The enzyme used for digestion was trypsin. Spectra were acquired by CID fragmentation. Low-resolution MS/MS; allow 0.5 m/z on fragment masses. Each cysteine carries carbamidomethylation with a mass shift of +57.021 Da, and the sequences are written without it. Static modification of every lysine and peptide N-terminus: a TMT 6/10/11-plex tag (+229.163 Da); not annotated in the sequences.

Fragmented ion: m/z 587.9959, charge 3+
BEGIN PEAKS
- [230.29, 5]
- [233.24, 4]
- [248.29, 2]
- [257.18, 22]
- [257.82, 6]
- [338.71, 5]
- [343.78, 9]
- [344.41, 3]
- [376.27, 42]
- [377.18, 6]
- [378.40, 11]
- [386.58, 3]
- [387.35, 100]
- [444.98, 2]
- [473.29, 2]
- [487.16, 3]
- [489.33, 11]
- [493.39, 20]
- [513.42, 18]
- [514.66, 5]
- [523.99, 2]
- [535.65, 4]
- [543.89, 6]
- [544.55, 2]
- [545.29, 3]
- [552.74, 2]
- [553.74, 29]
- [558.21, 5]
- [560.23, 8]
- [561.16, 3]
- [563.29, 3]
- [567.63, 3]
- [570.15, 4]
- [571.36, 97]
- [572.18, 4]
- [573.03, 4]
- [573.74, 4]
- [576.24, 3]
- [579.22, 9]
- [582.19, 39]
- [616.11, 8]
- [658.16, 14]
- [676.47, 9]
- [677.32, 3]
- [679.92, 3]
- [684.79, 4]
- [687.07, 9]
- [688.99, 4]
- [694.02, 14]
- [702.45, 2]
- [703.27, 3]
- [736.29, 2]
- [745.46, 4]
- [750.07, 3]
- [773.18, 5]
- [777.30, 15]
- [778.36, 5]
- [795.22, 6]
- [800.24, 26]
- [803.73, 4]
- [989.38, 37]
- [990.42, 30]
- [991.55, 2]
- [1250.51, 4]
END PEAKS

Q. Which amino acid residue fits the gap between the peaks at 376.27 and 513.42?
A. It works out to 137.15, which fits histidine (H) (residue mass 137.06).

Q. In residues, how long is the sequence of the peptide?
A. 10 residues.

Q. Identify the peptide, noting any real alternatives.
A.
1) FWITPDPYHK (prob. 0.99)

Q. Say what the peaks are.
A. [(387.35, "y4++"), (376.27, "y1+"), (582.19, "prec-H2O+++"), (989.38, "b6+"), (990.42, "b6+ isotope"), (257.18, "y2++"), (493.39, "y6++"), (513.42, "y2+"), (777.30, "b4+"), (676.47, "y3+ or b3+"), (778.36, "b4+ isotope"), (563.29, "b2+"), (545.29, "b2-H2O+"), (444.98, "y5++")]

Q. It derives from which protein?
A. MAM domain-containing glycosylphosphatidylinositol anchor protein 2 (Mdga2, P60755), residues 336 to 345.

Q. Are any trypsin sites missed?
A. No missed cleavages.

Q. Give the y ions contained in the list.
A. y1, y2, y4, y5 and y6.

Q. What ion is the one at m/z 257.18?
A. The peak at m/z 257.18 comes from y2++, that is, the last 2 residues (HK), charge 2+.